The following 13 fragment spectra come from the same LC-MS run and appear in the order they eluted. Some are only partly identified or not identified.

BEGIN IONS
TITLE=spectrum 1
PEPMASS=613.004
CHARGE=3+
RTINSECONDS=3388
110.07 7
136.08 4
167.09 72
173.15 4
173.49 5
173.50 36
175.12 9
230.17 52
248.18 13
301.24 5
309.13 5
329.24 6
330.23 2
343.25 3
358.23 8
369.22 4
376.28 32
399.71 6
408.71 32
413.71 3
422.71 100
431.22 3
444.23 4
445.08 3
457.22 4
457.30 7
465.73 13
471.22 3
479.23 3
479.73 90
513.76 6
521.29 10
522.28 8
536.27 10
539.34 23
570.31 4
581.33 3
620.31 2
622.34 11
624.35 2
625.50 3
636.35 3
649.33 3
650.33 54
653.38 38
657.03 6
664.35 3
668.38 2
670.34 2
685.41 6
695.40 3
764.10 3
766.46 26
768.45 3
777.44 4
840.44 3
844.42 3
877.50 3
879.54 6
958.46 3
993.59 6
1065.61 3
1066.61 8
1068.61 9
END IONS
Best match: [TMT6plex]-QYEH[Carbamidomethyl]NIINYK[TMT6plex]
Chance of being right: 75%
Interpreted peaks:
110.07 Imm-H
136.08 Imm-Y
230.17 intact tag
309.13 int H[Carbamidomethyl]N
330.23 a1
358.23 b1
376.28 y1
413.71 b4-H2O^2
422.71 b4^2
471.22 b5-NH3^2
479.73 b5^2
521.29 b2
536.27 b6^2
539.34 y2
622.34 a3
636.35 y3-NH3
650.33 b3
653.38 y3
766.46 y4
844.42 b4
879.54 y5
958.46 b5
993.59 y6

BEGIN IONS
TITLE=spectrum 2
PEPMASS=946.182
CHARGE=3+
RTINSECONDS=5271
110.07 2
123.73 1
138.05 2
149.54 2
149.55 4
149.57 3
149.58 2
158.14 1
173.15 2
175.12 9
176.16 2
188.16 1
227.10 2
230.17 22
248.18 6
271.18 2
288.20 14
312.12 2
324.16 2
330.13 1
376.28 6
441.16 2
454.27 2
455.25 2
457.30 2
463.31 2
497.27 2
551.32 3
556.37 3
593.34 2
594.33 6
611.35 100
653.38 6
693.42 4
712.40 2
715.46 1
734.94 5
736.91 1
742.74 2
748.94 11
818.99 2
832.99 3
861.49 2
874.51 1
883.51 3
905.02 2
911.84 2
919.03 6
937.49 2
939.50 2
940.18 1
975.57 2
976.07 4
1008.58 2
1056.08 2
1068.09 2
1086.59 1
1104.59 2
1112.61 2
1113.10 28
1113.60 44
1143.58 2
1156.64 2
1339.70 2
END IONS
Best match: [TMT6plex]-YK[TMT6plex]EEMK[TMT6plex]PATAIC[Carbamidomethyl]DPPELR with an M+1 precursor
Chance of being right: 99%
Modifications: a TMT 6/10/11-plex tag on the N-terminus, a TMT 6/10/11-plex tag on K2, a TMT 6/10/11-plex tag on K6 and carbamidomethylation on C12
Interpreted peaks:
175.12 y1
227.10 int PE
230.17 intact tag
271.18 y2-NH3
288.20 y2
324.16 int PPE
454.27 int PATAI
497.27 y4-NH3
593.34 y5-H2O
594.33 y5-NH3
611.35 y5
748.94 b6^2
832.99 b8^2
874.51 b9-H2O^2
883.51 b9^2
919.03 b10^2
940.18 parent-NH3^3
975.57 b11^2
976.07 b11^2 M+1
1008.58 b4
1104.59 b13-NH3^2
1113.10 b13^2
1113.60 b13^2 M+1

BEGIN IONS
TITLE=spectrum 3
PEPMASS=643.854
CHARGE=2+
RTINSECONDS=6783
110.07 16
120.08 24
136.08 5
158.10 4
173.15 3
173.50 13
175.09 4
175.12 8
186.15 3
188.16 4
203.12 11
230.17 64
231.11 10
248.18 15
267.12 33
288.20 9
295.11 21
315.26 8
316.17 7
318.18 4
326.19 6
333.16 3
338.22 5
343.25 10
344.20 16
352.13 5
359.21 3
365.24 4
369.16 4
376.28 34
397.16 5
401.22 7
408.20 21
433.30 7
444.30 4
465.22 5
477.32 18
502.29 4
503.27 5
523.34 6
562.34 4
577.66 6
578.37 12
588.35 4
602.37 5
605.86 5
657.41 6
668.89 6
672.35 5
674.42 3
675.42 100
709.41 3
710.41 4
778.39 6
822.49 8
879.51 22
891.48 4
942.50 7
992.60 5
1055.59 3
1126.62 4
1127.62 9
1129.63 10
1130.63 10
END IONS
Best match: M[Oxidation]FLGFPTTK[TMT6plex]
Chance of being right: 99%
Modifications: oxidation on M1 and a TMT 6/10/11-plex tag on K9
Interpreted peaks:
120.08 Imm-F
230.17 intact tag
231.11 b2-CH4SO
267.12 a2
295.11 b2
318.18 int FLG
338.22 y4^2
344.20 b3-CH4SO
376.28 y1
401.22 b4-CH4SO
408.20 b3
465.22 b4
477.32 y2
578.37 y3
657.41 y4-H2O
675.42 y4
822.49 y5
879.51 y6
992.60 y7

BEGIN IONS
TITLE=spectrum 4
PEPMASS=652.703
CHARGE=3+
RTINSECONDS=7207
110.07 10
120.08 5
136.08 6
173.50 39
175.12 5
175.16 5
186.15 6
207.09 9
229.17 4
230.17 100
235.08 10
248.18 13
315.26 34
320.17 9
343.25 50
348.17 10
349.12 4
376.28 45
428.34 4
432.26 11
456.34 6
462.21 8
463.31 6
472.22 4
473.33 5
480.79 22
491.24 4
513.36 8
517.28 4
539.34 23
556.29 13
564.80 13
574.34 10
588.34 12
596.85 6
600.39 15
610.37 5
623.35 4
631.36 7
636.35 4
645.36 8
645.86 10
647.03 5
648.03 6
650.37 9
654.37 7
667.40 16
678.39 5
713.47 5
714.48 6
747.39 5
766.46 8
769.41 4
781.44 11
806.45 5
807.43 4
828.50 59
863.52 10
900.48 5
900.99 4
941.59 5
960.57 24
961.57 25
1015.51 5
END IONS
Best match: [TMT6plex]-LLGSLDID[Dehydrated]HNQYK[TMT6plex]
Chance of being right: 80%
Interpreted peaks:
110.07 Imm-H
136.08 Imm-Y
207.09 int D[Dehydrated]H-CO
230.17 intact tag
235.08 int D[Dehydrated]H
315.26 a1
343.25 b1
348.17 int ID[Dehydrated]H
349.12 int D[Dehydrated]HN
376.28 y1
428.34 a2
456.34 b2
462.21 int ID[Dehydrated]HN
513.36 b3
539.34 y2
556.29 y7-NH3^2
564.80 y7^2
588.34 b9^2
600.39 b4
636.35 b10-H2O^2
645.36 b10^2
645.86 b10^2 M+1
647.03 parent-NH3^3
650.37 y3-NH3
667.40 y3
713.47 b5
781.44 y4
807.43 y12^2
828.50 b6
941.59 b7
1015.51 y6

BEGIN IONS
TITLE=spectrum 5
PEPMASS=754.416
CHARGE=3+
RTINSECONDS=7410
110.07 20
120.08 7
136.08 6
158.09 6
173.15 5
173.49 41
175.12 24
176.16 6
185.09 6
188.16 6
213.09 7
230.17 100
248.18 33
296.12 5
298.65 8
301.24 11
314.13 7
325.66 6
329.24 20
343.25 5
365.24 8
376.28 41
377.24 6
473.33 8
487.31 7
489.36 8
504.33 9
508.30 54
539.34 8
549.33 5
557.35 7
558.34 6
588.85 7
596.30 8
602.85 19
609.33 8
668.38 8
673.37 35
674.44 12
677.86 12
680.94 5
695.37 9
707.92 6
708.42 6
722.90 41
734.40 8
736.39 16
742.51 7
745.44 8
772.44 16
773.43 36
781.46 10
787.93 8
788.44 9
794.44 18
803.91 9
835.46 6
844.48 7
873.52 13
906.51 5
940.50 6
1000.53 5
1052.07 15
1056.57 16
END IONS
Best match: [TMT6plex]-SSSINK[TMT6plex]EPIC[Carbamidomethyl]LPGIMR with an M+1 precursor
Chance of being right: 20%
Other contenders: [TMT6plex]-SSTRGGLETVEQLRELTR (confidence 10%)
Different peptides fit this precursor.
Interpreted peaks for the first candidate:
158.09 y1-NH3
175.12 y1
230.17 intact tag
602.85 b7^2
707.92 b9^2
708.42 b9^2 M+1
787.93 b10^2
788.44 b10^2 M+1
844.48 b11^2
1056.57 y9

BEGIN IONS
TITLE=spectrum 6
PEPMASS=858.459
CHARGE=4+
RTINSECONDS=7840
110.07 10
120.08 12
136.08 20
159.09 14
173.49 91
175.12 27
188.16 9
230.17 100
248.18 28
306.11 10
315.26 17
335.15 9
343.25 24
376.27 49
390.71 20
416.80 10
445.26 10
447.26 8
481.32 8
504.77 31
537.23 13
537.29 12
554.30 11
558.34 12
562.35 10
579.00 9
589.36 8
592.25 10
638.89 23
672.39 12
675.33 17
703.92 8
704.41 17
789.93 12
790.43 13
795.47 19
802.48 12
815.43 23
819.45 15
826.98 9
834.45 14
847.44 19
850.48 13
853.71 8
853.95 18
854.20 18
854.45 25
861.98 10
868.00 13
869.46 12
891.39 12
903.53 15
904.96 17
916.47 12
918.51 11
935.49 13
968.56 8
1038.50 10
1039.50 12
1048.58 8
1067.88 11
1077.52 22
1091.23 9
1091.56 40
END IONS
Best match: [TMT6plex]-GTGINFWTK[TMT6plex]DDDETDVSEEVK[TMT6plex]K[TMT6plex] with an M+1 precursor
Chance of being right: 99%
Modifications: a TMT 6/10/11-plex tag on the N-terminus, a TMT 6/10/11-plex tag on K9, a TMT 6/10/11-plex tag on K21 and a TMT 6/10/11-plex tag on K22
Interpreted peaks:
120.08 Imm-F
159.09 Imm-W
230.17 intact tag
376.27 y1
416.80 y3^2
445.26 b3
481.32 y4^2
558.34 b4
589.36 y6^2
638.89 y7^2
672.39 b5
789.93 b10^2
790.43 b10^2 M+1
819.45 b6
847.44 b11^2
853.71 parent-H2O^4
853.95 parent-NH3^4
854.20 parent-NH3^4 M+1
854.45 parent-NH3^4 M+2
904.96 b12^2
1077.52 b15^2

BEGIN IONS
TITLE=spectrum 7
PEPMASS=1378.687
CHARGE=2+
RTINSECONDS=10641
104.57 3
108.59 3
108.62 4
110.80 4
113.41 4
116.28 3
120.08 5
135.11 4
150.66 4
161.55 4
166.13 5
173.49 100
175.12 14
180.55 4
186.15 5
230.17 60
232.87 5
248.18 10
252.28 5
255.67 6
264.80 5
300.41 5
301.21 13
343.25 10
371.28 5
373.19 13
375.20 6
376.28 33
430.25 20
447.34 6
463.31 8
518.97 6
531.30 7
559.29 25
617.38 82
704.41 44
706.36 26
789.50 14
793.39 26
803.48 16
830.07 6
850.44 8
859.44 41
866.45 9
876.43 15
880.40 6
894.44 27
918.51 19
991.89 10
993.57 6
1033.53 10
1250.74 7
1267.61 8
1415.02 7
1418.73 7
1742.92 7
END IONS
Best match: [TMT6plex]-AEEFSTPFQVEEVDDVSPGSK[TMT6plex] with an M+1 precursor
Chance of being right: 90%
Other contenders: [TMT6plex]-AEEFSTPFQ[Deamidated]VEEVDDVSPGSK[TMT6plex] (confidence 5%)
Either deamidation, or the instrument picked a heavier isotope.
Modifications: a TMT 6/10/11-plex tag on the N-terminus and a TMT 6/10/11-plex tag on K21
Interpreted peaks for the first candidate:
120.08 Imm-F
230.17 intact tag
301.21 b1
373.19 int PFQ
375.20 int FQV
376.28 y1
430.25 b2
463.31 y2
531.30 a3
559.29 b3
617.38 y4
704.41 y5
706.36 b4
793.39 b5
803.48 y6
866.45 a6
876.43 b6-H2O
894.44 b6
918.51 y7
1033.53 y8

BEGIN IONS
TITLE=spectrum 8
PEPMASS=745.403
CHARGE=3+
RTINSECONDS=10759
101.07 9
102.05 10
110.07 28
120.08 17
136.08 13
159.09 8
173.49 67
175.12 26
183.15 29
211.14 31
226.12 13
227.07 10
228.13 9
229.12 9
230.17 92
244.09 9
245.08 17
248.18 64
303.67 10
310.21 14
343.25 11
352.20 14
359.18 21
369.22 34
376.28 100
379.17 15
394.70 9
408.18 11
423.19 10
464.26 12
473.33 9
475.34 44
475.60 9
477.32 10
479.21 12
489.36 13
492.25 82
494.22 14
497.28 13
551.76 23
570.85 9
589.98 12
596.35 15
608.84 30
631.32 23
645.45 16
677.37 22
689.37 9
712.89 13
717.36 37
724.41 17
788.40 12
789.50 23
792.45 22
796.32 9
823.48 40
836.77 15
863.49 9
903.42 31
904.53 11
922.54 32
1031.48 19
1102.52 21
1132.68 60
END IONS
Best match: [TMT6plex]-RLEAIISGAALLADSSC[Carbamidomethyl]TR with an M+1 precursor
Chance of being right: 30%
Interpreted peaks:
102.05 Imm-E
175.12 y1
230.17 intact tag
570.85 b9^2
796.32 y7

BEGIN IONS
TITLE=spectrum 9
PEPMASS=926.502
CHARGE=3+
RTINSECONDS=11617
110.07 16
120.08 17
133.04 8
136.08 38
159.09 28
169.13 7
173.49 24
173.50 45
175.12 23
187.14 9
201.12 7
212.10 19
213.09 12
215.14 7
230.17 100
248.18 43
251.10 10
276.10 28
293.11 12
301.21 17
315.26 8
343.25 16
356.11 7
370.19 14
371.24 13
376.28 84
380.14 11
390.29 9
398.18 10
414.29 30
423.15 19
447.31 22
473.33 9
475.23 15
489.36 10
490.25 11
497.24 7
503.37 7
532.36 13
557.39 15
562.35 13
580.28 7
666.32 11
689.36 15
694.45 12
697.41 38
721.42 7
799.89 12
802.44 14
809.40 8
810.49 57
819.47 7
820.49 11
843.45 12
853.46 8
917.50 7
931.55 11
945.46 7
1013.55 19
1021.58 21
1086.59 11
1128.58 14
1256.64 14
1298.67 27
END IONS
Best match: [TMT6plex]-ALPGELPGGWVTIQDGIYTAHPVR with an M+1 precursor
Chance of being right: 90%
Modifications: a TMT 6/10/11-plex tag on the N-terminus
Interpreted peaks:
110.07 Imm-H
136.08 Imm-Y
159.09 Imm-W
175.12 y1
212.10 int PGG
230.17 intact tag
301.21 b1
371.24 y3
398.18 int PGGW
414.29 b2
697.41 b5
810.49 b6
843.45 y7
1013.55 y9
1021.58 b9
1128.58 y10
1256.64 y11

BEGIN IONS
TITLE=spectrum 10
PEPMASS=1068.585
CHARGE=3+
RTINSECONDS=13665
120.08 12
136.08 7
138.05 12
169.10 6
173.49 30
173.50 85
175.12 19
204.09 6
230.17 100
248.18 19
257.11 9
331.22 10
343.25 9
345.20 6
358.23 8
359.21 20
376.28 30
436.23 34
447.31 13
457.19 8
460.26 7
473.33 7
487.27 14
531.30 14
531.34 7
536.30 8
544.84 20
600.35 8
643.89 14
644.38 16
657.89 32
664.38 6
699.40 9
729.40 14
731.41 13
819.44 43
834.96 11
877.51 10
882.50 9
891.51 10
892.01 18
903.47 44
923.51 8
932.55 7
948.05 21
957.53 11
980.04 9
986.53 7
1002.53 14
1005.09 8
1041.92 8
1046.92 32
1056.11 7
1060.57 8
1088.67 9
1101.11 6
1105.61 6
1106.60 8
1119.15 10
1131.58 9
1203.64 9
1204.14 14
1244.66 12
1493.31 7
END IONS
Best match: [TMT6plex]-ETAISK[TMT6plex]PEM[Oxidation]PSSLLLEVPALADFNR with an M+1 precursor
Chance of being right: 85%
Other contenders: [TMT6plex]-ETAISK[TMT6plex]PEMP[Oxidation]SSLLLEVPALADFNR with an M+1 precursor (confidence 10%)
Positional isomers that this scan does not fully resolve.
Modifications: a TMT 6/10/11-plex tag on the N-terminus, a TMT 6/10/11-plex tag on K6 and oxidation on M9
Interpreted peaks for the first candidate:
120.08 Imm-F
175.12 y1
230.17 intact tag
331.22 a1
359.21 b1
436.23 y3
460.26 b2
531.30 b3
544.84 b6^2
644.38 b4
657.89 b8^2
731.41 b5
903.47 y8
923.51 b13^2
980.04 b14^2
1002.53 y9
1046.92 parent-CH4SO^3
1088.67 b6
1101.11 b16^2
1131.58 y10
1244.66 y11

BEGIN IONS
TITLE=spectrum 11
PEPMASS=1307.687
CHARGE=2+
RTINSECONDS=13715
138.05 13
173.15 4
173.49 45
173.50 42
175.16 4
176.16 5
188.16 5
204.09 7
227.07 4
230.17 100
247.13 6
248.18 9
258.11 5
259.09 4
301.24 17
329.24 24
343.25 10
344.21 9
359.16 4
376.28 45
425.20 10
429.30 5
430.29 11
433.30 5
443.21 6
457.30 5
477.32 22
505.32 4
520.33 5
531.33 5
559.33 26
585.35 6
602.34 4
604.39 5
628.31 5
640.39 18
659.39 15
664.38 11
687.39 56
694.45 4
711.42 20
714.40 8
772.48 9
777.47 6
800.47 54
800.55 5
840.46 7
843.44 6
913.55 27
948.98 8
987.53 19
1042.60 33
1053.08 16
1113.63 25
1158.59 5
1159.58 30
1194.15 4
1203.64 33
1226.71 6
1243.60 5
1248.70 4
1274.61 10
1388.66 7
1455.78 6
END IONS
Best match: [TMT6plex]-VTEQLIEAINN[Deamidated]GDFEAYTK[TMT6plex]
Chance of being right: 99%
Modifications: a TMT 6/10/11-plex tag on the N-terminus, deamidation on N11 and a TMT 6/10/11-plex tag on K19
Interpreted peaks:
230.17 intact tag
258.11 int EQ
301.24 a1
329.24 b1
359.16 int TEQ
376.28 y1
430.29 b2
477.32 y2
531.33 a3
559.33 b3
640.39 y3
659.39 a4
687.39 b4
711.42 y4
772.48 a5
800.47 b5
840.46 y5
913.55 b6
987.53 y6
1042.60 b7
1113.63 b8
1159.58 y8
1226.71 b9
1274.61 y9
1388.66 y10
1455.78 b11

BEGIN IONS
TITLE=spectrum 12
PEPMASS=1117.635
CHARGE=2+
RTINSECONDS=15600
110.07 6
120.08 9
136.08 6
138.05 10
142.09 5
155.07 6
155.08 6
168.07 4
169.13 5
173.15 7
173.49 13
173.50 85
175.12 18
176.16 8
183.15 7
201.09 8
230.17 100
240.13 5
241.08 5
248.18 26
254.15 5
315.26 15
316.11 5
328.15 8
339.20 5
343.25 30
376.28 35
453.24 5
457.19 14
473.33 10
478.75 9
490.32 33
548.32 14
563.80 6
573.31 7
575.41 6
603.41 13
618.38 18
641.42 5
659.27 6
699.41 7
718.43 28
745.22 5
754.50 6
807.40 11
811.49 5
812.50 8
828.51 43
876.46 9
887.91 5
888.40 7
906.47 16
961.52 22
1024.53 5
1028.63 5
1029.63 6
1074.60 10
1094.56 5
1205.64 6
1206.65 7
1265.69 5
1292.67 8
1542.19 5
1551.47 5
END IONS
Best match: [TMT6plex]-LFLDQDLMSLPIQNK[TMT6plex] with an M+1 precursor
Chance of being right: 99%
Modifications: a TMT 6/10/11-plex tag on the N-terminus and a TMT 6/10/11-plex tag on K15
Interpreted peaks:
120.08 Imm-F
230.17 intact tag
315.26 a1
339.20 int PIQ
343.25 b1
376.28 y1
453.24 int PIQN
490.32 b2
575.41 a3
603.41 b3
618.38 y3
718.43 b4
811.49 y5-NH3
812.50 y5-NH3 M+1
828.51 y5
961.52 b6
1028.63 y7
1029.63 y7 M+1
1074.60 b7
1205.64 b8
1206.65 b8 M+1
1292.67 b9

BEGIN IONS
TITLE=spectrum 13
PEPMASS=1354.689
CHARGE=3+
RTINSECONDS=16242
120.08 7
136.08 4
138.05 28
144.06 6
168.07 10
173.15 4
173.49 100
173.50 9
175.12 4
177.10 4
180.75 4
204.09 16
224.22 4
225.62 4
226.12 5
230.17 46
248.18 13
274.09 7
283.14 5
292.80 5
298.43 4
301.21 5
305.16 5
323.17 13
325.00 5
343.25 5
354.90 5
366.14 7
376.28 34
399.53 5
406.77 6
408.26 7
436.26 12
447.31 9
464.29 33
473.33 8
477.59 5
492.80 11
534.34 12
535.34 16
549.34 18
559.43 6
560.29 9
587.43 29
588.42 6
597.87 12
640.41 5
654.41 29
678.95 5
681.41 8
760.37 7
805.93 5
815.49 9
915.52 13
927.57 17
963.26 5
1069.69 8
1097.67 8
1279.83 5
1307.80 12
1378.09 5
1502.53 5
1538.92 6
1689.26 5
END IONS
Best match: [TMT6plex]-K[TMT6plex]PQN[Deamidated]GIPLPPQIFNEEQYC[Carbamidomethyl]GDFDSFFSAK[TMT6plex]
Chance of being right: 90%
Modifications: a TMT 6/10/11-plex tag on the N-terminus, a TMT 6/10/11-plex tag on K1, deamidation on N4, carbamidomethylation on C19 and a TMT 6/10/11-plex tag on K29
Interpreted peaks:
120.08 Imm-F
136.08 Imm-Y
230.17 intact tag
323.17 int PPQ
376.28 y1
406.77 b3^2
436.26 int LPPQ
447.31 y2
464.29 b4^2
492.80 b5^2
534.34 y3
549.34 b6^2
559.43 a1
587.43 b1
597.87 b7^2
654.41 b8^2
681.41 y4
815.49 b11^2
915.52 y6
927.57 b4
1097.67 b6
1307.80 b8

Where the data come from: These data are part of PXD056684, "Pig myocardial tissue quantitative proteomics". Organism of origin: Sus scrofa domesticus. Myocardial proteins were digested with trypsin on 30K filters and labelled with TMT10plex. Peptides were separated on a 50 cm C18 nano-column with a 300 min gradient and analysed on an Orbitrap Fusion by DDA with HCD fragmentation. Experimental condition: strain: Large White; material: myocardial tissue. The peptides result from digestion with trypsin. The instrument was Orbitrap Fusion, and the fragmentation method was HCD.